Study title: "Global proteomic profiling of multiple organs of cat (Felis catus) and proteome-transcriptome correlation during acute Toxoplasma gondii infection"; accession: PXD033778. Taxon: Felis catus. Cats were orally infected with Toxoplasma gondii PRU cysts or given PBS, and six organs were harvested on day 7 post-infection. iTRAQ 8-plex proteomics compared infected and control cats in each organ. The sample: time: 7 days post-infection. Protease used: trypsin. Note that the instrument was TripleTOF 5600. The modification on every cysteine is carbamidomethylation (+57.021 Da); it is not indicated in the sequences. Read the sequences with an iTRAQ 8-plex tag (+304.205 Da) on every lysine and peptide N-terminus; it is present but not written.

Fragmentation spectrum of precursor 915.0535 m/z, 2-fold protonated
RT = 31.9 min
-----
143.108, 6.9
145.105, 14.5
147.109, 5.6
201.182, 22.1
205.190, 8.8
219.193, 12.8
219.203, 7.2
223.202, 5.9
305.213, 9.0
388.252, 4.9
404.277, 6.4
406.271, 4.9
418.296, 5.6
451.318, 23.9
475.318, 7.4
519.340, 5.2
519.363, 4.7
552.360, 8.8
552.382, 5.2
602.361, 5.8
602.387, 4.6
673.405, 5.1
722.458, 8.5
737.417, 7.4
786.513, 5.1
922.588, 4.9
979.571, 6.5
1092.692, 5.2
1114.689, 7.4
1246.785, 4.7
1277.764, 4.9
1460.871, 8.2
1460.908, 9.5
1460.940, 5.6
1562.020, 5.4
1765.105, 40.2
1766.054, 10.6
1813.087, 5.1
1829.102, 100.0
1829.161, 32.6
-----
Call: TLM(ox)ALGSLAVTK - 98%
Modified residues: oxidation on M3 | Formula: C67[13C]14H145N19[15N]2O23S | Calculated mass: 1828.0953 Da | Precursor mass error: -1.6 ppm | Intensity explained: 39% | Bond coverage: 6 of 11 | From protein: Transgelin (TAGLN, A0ABI8ADB1) | Position in protein: 158-169 | Measured neutral mass: 1828.092 Da | Stretches of unproven order: T1-L2, M3-A4, L5-G6, S7-L8, A9-V10
Fragment ions: [(305.213, "tag ion"), (451.318, "y1"), (519.340, "b2"), (552.360, "y2"), (722.458, "y4"), (737.417, "b4"), (922.588, "y6"), (1092.692, "y8"), (1277.764, "b10"), (1829.102, "precursor")]